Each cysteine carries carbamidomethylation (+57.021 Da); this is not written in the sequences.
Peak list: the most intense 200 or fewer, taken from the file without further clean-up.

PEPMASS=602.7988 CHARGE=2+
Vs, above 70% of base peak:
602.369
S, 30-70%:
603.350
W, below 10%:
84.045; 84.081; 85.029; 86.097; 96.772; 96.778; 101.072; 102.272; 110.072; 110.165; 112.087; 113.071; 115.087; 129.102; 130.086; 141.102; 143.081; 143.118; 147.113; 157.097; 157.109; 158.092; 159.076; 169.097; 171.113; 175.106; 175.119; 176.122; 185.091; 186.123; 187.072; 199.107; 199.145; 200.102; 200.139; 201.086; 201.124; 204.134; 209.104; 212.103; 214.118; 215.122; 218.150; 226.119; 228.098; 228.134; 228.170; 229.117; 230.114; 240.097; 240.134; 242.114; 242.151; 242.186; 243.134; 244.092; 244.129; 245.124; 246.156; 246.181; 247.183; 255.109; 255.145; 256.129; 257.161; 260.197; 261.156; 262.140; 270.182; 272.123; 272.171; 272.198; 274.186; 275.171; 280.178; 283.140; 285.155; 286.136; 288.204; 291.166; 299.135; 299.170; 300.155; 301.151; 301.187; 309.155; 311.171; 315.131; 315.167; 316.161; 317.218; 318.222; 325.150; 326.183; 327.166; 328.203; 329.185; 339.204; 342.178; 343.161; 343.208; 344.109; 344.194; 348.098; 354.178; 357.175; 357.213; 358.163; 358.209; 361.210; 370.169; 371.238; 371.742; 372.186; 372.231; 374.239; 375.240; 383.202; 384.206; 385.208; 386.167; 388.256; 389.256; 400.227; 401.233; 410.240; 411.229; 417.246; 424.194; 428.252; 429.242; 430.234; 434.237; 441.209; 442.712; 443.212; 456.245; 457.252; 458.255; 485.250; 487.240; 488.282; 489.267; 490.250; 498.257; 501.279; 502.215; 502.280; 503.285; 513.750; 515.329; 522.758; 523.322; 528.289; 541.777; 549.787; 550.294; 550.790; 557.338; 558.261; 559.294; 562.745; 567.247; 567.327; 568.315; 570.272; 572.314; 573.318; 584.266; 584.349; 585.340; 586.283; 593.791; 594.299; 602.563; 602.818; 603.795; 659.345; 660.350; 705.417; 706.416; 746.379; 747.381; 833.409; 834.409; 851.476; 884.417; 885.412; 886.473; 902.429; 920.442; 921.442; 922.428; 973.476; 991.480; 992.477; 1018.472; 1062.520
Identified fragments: 112.09 -> immonium R-NH3, 115.09 -> a_2, 141.10 -> internal AP-CO, 143.08 -> b_2, 157.11 -> y_1-H2O, 158.09 -> y_1-NH3, 159.08 -> internal AS, 169.10 -> internal AP, 175.12 -> y_1, 176.12 -> y_1 isotope, 186.12 -> a_3, 212.10 -> internal AAS-H2O, 214.12 -> b_3, 215.12 -> b_3 isotope, 230.11 -> internal AAS, 255.15 -> y_2-NH3, 256.13 -> internal SAP, 257.16 -> a_4, 272.17 -> y_2, 285.16 -> b_4, 301.15 -> internal AAAS, 326.18 -> y_3-NH3, 327.17 -> internal ASAP, 343.21 -> y_3, 344.19 -> a_5, 354.18 -> b_5-H2O, 372.19 -> b_5, 441.21 -> b_6-H2O, 487.24 -> y_11-H2O 2+, 501.28 -> y_5, 522.76 -> y_12-H2O 2+, 572.31 -> y_6, 573.32 -> y_6 isotope, 593.79 -> prec-H2O 2+, 659.35 -> y_7, 660.35 -> y_7 isotope, 746.38 -> y_8, 747.38 -> y_8 isotope, 833.41 -> y_9, 834.41 -> y_9 isotope, 902.43 -> y_10-H2O, 920.44 -> y_10, 921.44 -> y_10 isotope, 973.48 -> y_11-H2O, 991.48 -> y_11, 992.48 -> y_11 isotope, 1062.52 -> y_12
Top hit: AAAASSSSAASAPR (0.99)
Modifications: none | Formula: C47H81N17O20 | Calculated monoisotopic mass: 1203.5844 Da | Mass error: -1.1 ppm | Matched intensity: 22% | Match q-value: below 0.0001 | Precursor neutral mass: 1203.583 Da | Residues whose order the peaks leave open: A10-S11

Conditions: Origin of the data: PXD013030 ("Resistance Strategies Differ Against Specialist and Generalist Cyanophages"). Sample conditions: organism: Synechococcus; treatment: cyanophage infection. Proteins were cut into peptides with trypsin. Measured on Q Exactive (HCD).